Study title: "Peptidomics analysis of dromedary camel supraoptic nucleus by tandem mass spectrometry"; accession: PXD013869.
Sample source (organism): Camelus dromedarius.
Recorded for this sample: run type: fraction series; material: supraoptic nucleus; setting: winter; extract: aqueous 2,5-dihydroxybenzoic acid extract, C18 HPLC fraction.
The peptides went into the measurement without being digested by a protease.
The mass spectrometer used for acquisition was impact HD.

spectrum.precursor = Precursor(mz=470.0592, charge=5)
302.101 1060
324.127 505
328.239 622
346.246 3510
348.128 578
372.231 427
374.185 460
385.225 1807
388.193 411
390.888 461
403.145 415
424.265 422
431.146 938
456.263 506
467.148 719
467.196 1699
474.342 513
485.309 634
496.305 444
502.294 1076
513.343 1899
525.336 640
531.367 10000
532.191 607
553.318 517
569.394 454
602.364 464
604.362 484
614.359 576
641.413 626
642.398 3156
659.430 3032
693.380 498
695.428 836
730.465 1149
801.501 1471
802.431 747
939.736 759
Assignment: LGDEETVRKAM(ox)EAVAAQGKAKK
How sure: high, 90%
Alternatives: -
Elemental formula: C98H172N30O34S
Monoisotopic mass: 2345.2373 Da
Error: +9.5 ppm
Intensity explained: 62%
Cleavages seen: 6 of 21
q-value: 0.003
Organism: Camelus dromedarius
Precursor neutral mass: 2345.260 Da
Order not fixed by the main ion series: L1-V14, A20-K22
Peak assignments:
531.37 y5
346.25 y3
642.40 y6-NH3
659.43 y6
385.23 internal AQGK
801.50 y8
730.47 y7
302.10 internal GDE
431.15 internal GDEE
328.24 y3-H2O
348.13 internal AM(ox)E
474.34 y4